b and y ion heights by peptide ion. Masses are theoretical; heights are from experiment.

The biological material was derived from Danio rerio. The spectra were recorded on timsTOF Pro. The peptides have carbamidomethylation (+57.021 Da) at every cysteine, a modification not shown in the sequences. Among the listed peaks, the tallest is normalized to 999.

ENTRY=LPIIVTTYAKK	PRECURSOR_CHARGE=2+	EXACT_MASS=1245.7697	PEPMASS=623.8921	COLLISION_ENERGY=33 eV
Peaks
211.144 999 [b2]
324.228 845 [b3]
437.312 538 [b4]
610.356 884 [y5]
711.404 346 [y6]
1036.640 461 [y9]
1133.693 884 [y10]
END

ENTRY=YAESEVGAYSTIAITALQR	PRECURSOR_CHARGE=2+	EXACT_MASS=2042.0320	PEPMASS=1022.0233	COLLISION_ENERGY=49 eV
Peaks
235.108 163 [b2]
303.178 244 [y2]
364.150 259 [b3]
416.262 274 [y3]
451.182 444 [b4]
487.299 296 [y4]
580.225 992 [b5]
588.346 548 [y5]
679.293 466 [b6]
701.430 747 [y6]
736.315 348 [b7]
772.468 999 [y7]
807.352 370 [b8]
885.552 496 [y8]
970.415 185 [b9]
986.599 133 [y9]
1057.447 163 [b10]
1073.631 348 [y10]
1158.495 148 [b11]
1236.695 74 [y11]
1307.732 141 [y12]
1342.616 74 [b13]
1364.753 303 [y13]
1463.822 133 [y14]
END

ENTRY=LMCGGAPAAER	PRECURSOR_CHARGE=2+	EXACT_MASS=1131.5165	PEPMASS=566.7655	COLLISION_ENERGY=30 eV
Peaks
245.132 170 [b2]
304.162 219 [y2]
375.199 253 [y3]
405.162 482 [b3]
446.236 68 [y4]
462.184 41 [b4]
519.205 151 [b5]
543.289 999 [y5]
590.242 124 [b6]
614.326 381 [y6]
671.347 648 [y7]
687.295 38 [b7]
728.369 663 [y8]
758.332 94 [b8]
829.370 45 [b9]
888.399 663 [y9]
1019.440 166 [y10]
END